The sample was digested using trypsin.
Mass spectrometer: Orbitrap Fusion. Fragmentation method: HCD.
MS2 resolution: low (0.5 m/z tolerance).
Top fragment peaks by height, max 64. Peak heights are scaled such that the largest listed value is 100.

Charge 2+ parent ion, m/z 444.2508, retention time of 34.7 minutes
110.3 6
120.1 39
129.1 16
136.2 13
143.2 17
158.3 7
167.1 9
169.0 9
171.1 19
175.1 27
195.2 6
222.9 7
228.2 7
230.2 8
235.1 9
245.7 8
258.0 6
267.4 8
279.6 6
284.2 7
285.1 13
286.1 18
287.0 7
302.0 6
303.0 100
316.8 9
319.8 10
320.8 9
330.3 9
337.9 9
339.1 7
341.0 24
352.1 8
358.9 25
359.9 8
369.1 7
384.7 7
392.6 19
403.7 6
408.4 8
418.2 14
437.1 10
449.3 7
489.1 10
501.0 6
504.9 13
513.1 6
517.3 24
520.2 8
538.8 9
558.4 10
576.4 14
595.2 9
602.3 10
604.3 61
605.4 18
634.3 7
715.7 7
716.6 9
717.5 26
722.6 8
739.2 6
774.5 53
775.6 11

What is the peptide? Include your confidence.
IGISVDQR
Match probability: 99%
Lower-ranked matches: none

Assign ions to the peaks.
303.0 → y2
604.3 → y5
774.5 → y7
175.1 → y1
717.5 → y6
517.3 → y4
171.1 → b2
605.4 → y5 isotope
143.2 → a2
418.2 → y3
775.6 → y7 isotope
284.2 → b3

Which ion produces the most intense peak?
It is y2 at m/z 303.0: the last 2 residues (QR), charge 1+.